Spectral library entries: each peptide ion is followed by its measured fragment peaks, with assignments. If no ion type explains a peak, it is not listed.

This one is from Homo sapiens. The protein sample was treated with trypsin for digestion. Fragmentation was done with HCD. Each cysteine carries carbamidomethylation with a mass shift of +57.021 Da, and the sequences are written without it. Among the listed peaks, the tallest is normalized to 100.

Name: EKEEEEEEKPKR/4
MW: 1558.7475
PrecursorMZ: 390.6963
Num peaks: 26
102.055 52 a1
175.119 41 y1
200.637 10 y3²⁺
226.155 10 internal-KP
231.097 8 internal-EE-CO
240.134 50 b2-H2O
241.082 23 internal-EE-H2O
256.171 5 y4-NH3²⁺
258.144 4 b2
259.092 7 internal-EE
264.684 14 y4²⁺
303.213 8 y2
320.200 19 y5-H2O²⁺
329.206 10 y5²⁺
369.176 18 b3-H2O
383.239 6 y3-NH3
384.721 42 y6-H2O²⁺
393.727 8 y6²⁺
400.266 100 y3
449.242 32 y7-H2O²⁺
458.248 11 y7²⁺
498.218 13 b4-H2O
513.764 7 y8-H2O²⁺
528.361 15 y4
627.261 4 b5-H2O
657.403 9 y5
Chance of being right: 99%